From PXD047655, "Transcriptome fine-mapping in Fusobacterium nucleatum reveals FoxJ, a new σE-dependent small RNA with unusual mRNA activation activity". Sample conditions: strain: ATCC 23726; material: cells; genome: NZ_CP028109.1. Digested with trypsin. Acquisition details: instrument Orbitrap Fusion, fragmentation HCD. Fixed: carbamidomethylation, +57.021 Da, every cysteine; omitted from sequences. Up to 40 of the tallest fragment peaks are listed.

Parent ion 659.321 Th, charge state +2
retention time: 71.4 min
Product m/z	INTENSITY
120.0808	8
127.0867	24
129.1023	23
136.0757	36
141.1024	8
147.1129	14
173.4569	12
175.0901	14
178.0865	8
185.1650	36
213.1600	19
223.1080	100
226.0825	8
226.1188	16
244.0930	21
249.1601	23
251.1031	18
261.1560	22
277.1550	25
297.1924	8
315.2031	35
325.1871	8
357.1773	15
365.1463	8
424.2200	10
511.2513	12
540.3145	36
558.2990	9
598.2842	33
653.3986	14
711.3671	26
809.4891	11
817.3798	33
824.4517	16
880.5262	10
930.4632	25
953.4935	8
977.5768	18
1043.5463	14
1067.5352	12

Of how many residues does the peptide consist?
Length: 11 residues.

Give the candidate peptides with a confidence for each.
SYNELLSSYNK [99%]

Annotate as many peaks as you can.
y1-H2O: 129.1023
Imm-Y: 136.0757
y1: 147.1129
a2: 223.1080
b2: 251.1031
y2: 261.1560
int(NEL): 357.1773
b3: 365.1463
y3: 424.2200
y4: 511.2513
y5: 598.2842
y6: 711.3671
y7: 824.4517
y8: 953.4935
y9: 1067.5352
Likely also present: VIEPAGVLPQPAK, 2+, precursor 659.89. Ions: b2 213.1600, y3 315.2031, y5 540.3145, y6 653.3986, y8 809.4891, y9 880.5262, y10 977.5768